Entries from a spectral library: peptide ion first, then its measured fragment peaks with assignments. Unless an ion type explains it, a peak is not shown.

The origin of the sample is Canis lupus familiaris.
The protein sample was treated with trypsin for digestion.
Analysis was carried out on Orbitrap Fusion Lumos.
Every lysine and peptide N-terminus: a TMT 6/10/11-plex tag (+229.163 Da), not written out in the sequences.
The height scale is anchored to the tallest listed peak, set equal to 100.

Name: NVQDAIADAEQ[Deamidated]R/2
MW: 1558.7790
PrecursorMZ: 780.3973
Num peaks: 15
175.119 56 y1
230.170 86 cleaved tag
304.162 43 y2
344.213 46 b1
415.286 18 a2
443.282 22 b2
504.241 100 y4
571.340 16 b3
686.369 66 b4
757.405 60 b5
870.487 28 b6
874.426 54 y8
1056.554 39 b8
1117.507 14 y10
1216.582 10 y11
P(correct): 0.99

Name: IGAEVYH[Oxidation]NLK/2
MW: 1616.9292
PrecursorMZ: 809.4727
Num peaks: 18
110.071 6 immonium H
230.170 100 cleaved tag
315.259 19 a1
343.255 23 b1
376.276 61 y1
400.274 13 b2
471.313 14 b3
489.362 7 y2
572.363 11 a4
600.356 22 b4
603.402 10 y3
699.423 13 b5
739.430 13 y4-NH3
862.490 11 b6
919.525 11 y5
1018.593 11 y6
1129.592 12 b8
1275.693 22 y9
P(correct): 0.90